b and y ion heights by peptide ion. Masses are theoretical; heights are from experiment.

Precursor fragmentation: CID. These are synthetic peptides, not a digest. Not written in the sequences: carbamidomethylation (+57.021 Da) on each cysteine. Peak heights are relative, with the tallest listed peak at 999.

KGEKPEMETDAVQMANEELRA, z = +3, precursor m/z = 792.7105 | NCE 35
246.156	71	y2+
309.166	9	y5++
315.166	36	b3+
335.182	2	b6++
359.240	176	y3+
366.188	10	y6++
400.702	24	b7++
443.261	200	b4+
465.223	52	b8++
467.227	76	y8++
488.283	226	y4+
531.256	102	y9++
540.314	106	b5+
573.261	220	b10++
580.790	87	y10++
608.779	157	b11++
616.309	44	y11++
617.325	193	y5+
658.314	935	b12++
669.357	134	b6+
722.343	691	b13++
724.346	100	y13++
731.368	588	y6+
800.397	83	b7+
802.405	731	y7+
823.382	711	b15++
854.387	71	y15++
880.403	353	b16++
918.909	43	y16++
929.440	218	b8+
933.446	790	y8+
944.924	258	b17++
967.435	66	y17++
1009.446	468	b18++
1030.487	115	b9+
1031.483	106	y18++
1061.504	705	y9+
1065.988	999	b19++
1096.004	27	y19++
1124.515	200	y20++
1144.038	45	b20++
1145.514	104	b10+
1160.573	92	y10+
1216.551	90	b11+
1231.610	66	y11+
1315.620	200	b12+
1346.637	7	y12+
1443.678	15	b13+
1447.685	14	y13+
1576.727	2	y14+

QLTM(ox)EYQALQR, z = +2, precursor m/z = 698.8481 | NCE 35
242.150	59	b2+
303.178	574	y2+
308.182	32	y5++
343.198	38	b3+
416.262	621	y3+
454.235	12	y7++
487.299	999	y4+
490.233	48	b4+
527.753	287	y8++
578.277	627	y9++
615.357	730	y5+
619.276	67	b5+
634.819	35	y10++
778.421	653	y6+
782.339	106	b6+
907.463	439	y7+
910.398	111	b7+
981.435	124	b8+
1054.499	146	y8+
1094.519	131	b9+
1155.546	409	y9+
1222.577	129	b10+
1268.630	10	y10+

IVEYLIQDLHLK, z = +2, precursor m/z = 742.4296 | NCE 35
213.160	36	b2+
260.197	66	y2+
342.202	113	b3+
377.216	1	y6++
397.256	163	y3+
433.758	21	y7++
490.300	36	y8++
505.266	250	b4+
510.340	221	y4+
571.832	137	y9++
612.835	10	b10++
618.350	355	b5+
625.367	366	y5+
636.353	531	y10++
669.377	3	b11++
685.888	225	y11++
731.434	158	b6+
753.425	480	y6+
859.492	62	b7+
866.509	999	y7+
974.519	116	b8+
979.594	469	y8+
1087.603	75	b9+
1142.657	326	y9+
1224.662	155	b10+
1271.699	283	y10+
1337.746	123	b11+
1370.768	8	y11+

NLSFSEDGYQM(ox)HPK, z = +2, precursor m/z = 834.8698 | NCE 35
244.166	63	y2+
315.166	48	b3+
381.224	63	y3+
462.235	12	b4+
496.219	21	y8++
528.260	94	y4+
549.267	47	b5+
560.740	15	y9++
604.256	100	y10++
656.318	185	y5+
677.790	312	y11++
713.291	39	b12++
721.306	999	y12++
761.817	21	b13++
777.848	108	y13++
793.336	335	b7+
819.382	91	y6+
850.358	10	b8+
876.403	633	y7+
991.430	383	y8+
1013.421	40	b9+
1120.473	227	y9+
1141.480	46	b10+
1207.505	506	y10+
1288.515	22	b11+
1354.573	177	y11+
1425.574	228	b12+
1441.605	163	y12+
1522.627	4	b13+

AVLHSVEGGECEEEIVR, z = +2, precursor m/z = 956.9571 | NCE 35
274.187	14	y2+
284.197	9	b3+
387.271	89	y3+
397.214	12	b8++
421.256	227	b4+
490.246	98	b10++
508.288	157	b5+
516.314	116	y4+
532.240	46	y8++
560.751	11	y9++
570.261	7	b11++
589.261	250	y10++
607.356	215	b6+
645.357	132	y5+
703.317	85	y12++
736.399	422	b7+
763.825	36	b14++
774.399	97	y6+
793.420	192	b8+
815.362	999	y14++
850.442	189	b9+
869.901	37	b16++
871.904	398	y15++
921.439	178	y16++
934.430	472	y7+
979.484	135	b10+
1063.472	120	y8+
1120.494	321	y9+
1139.515	55	b11+
1177.515	998	y10+
1268.558	91	b12+
1306.558	861	y11+
1397.600	73	b13+
1405.626	360	y12+
1492.658	680	y13+
1526.643	77	b14+
1629.717	98	y14+
1639.727	73	b15+
1738.795	157	b16+
1742.801	8	y15+

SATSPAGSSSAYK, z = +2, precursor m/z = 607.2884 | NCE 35
260.124	49	b3+
310.176	28	y2+
347.156	86	b4+
350.169	1	y7++
381.213	16	y3+
434.214	366	y9++
444.209	7	b5+
468.245	33	y4+
477.730	123	y10++
515.246	46	b6+
528.254	362	y11++
555.277	49	y5+
563.772	10	y12++
572.267	17	b7+
642.309	46	y6+
659.299	22	b8+
699.331	120	y7+
746.332	11	b9+
770.368	51	y8+
833.364	8	b10+
867.421	999	y9+
904.401	16	b11+
954.453	220	y10+
1055.500	99	y11+
1067.464	41	b12+

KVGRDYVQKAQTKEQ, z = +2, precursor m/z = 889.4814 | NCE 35
276.119	5	y2+
404.214	66	y3+
409.730	3	b7++
416.730	2	y7++
441.293	40	b4+
473.759	2	b8++
505.262	119	y4+
530.293	1	y9++
537.806	20	b9++
556.320	222	b5+
573.325	19	b10++
611.825	2	y10++
633.320	53	y5+
637.354	46	b11++
669.338	13	y11++
687.878	124	b12++
704.357	189	y6+
719.383	76	b6+
747.389	13	y12++
751.926	776	b13++
775.900	142	y13++
816.447	999	b14++
818.452	237	b7+
825.434	275	y14++
832.452	146	y7+
946.510	250	b8+
960.511	45	y8+
1059.579	60	y9+
1074.605	458	b9+
1145.643	240	b10+
1222.643	192	y10+
1273.701	240	b11+
1337.670	41	y11+
1374.749	49	b12+
1493.771	3	y12+
1502.844	10	b13+
1550.792	11	y13+
1631.886	4	b14+